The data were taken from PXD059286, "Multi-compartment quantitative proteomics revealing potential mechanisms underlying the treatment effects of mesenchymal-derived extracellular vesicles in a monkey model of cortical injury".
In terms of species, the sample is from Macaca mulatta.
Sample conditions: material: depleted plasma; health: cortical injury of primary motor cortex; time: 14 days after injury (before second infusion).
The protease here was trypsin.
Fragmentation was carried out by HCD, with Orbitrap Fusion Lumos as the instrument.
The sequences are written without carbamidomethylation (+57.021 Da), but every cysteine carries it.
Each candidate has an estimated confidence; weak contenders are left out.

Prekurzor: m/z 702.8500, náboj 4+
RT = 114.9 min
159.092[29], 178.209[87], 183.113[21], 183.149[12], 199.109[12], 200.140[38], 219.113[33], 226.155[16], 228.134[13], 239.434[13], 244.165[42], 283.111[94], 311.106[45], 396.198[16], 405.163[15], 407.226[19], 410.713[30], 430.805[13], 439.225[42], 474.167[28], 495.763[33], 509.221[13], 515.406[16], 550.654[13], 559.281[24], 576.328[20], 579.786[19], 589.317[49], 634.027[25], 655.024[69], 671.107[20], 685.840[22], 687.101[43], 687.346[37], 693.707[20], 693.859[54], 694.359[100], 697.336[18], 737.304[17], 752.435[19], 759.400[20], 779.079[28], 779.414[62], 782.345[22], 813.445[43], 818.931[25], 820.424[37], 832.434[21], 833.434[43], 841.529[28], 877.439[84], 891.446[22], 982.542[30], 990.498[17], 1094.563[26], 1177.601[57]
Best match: M[Oxidation]YYSAVDPTKDIFTGLIGPM[Oxidation]KICR
Est. probability: 90%
Elemental formula: C125H198N30O37S3
Calculated mass: 2807.3696 Da
Precursor mass error: +0.4 ppm
Share of listed intensity explained: 39%
Cleavages seen: 8 of 23
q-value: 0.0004
Residues the ladder does not order: M1-Y2, S4-D7, P8-K10, D11-L16, P19-M20, K21-R24
Assigned peaks:
283.111 a2
311.106 b2
407.226 y7-CH4SO++
410.713 y6++
439.225 y7++
474.167 b3
495.763 y8++
576.328 y4
655.024 y17+++
779.079 y21+++
779.414 y21+++ iso1
813.445 y7-CH4SO
818.931 y14++
820.424 y6
833.434 y22+++
877.439 y7